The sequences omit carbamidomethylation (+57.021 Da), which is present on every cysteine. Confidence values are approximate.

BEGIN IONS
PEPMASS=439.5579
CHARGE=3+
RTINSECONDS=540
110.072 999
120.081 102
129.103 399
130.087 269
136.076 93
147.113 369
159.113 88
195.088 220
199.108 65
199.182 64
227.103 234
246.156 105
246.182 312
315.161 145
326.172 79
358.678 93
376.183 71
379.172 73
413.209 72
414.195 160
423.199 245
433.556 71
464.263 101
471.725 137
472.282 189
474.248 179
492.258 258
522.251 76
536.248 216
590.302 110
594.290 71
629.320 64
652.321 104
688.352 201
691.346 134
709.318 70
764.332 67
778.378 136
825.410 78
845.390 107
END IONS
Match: HGPSIHSEPEVK - very strong
Modifications: none | Chemical formula: C57H89N17O19 | Calculated mass: 1315.6521 Da | Intensity explained: 82% | Bond coverage: 10 of 11 | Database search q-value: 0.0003 | Protein: Carboxypeptidase A1 (cpa1, Q4VBJ2) | Position in protein: 275-286 | Species: Danio rerio | Measured neutral mass: 1315.652 Da
Explained peaks: 110.072 (immonium H), 129.103 (y_1-H2O+), 147.113 (y_1+), 246.182 (y_2+), 130.087 (y_1-NH3+), 492.258 (b_5+), 423.199 (b_8++), 227.103 (internal-EP), 195.088 (b_2+), 536.248 (b_10++), 688.352 (y_6+), 472.282 (y_4+), 474.248 (b_5-H2O+), 414.195 (b_8-H2O++), 315.161 (b_6++), 471.725 (b_9++), 590.302 (y_11++), 845.390 (b_8+), 464.263 (a_5+), 358.678 (b_7++), 326.172 (internal-PEV), 825.410 (y_7+), 379.172 (b_4+), 413.209 (y_7++), 433.556 (parent-H2O+++), 199.108 (internal-EP-CO), 629.320 (b_6+)

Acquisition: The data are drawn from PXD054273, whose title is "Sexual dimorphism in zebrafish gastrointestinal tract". The sample comes from Danio rerio. GI tract homogenized in 1% SDS with sonication; proteins run ~2 cm into 12% SDS-PAGE, in-gel reduction, alkylation and trypsin digestion; peptides extracted with formic acid/acetonitrile; label-free LC-MS/MS on Q Exactive HF. Conditions of this sample: material: gastrointestinal tract. The protease used was trypsin. Recorded with HCD fragmentation (instrument: Q Exactive HF).